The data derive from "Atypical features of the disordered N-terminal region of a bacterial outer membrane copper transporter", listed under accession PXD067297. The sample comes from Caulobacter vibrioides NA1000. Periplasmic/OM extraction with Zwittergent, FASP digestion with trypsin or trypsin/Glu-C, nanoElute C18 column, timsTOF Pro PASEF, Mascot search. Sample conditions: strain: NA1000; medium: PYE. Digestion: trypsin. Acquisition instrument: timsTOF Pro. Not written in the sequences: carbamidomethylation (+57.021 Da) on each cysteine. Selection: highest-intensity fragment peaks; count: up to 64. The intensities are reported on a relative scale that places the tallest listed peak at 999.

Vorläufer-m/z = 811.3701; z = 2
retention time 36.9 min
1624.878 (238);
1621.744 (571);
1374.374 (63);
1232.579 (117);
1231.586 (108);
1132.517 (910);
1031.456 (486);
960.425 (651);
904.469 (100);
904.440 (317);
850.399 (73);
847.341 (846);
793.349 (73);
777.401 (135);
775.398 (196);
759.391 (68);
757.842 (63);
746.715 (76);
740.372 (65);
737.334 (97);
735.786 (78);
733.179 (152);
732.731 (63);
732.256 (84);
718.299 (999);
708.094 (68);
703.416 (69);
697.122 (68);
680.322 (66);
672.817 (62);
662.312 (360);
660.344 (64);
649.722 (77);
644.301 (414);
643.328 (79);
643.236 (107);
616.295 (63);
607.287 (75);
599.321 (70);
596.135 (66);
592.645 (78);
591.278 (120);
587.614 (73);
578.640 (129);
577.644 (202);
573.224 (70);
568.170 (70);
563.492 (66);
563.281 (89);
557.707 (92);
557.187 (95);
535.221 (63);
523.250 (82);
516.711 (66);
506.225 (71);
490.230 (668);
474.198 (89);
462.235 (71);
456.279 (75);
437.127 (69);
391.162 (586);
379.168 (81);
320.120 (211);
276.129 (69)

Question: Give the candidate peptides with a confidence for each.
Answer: DFGAVTALEPDDESR (near certain)

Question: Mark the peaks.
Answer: 320.120 = b3+, 391.162 = b4+, 462.235 = a5+, 490.230 = b5+, 506.225 = y4+, 563.281 = a6+, 591.278 = b6+, 607.287 = y11-H2O++, 616.295 = y11++, 644.301 = b7-H2O+, 662.312 = b7+, 680.322 = y13++, 718.299 = y6+, 775.398 = b8+, 847.341 = y7+, 904.440 = b9+, 960.425 = y8+, 1031.456 = y9+, 1132.517 = y10+, 1231.586 = y11+, 1232.579 = y11+ iso1

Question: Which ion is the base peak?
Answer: m/z 718.299 is due to y6+, that is, the last 6 residues (PDDESR), charge 1+.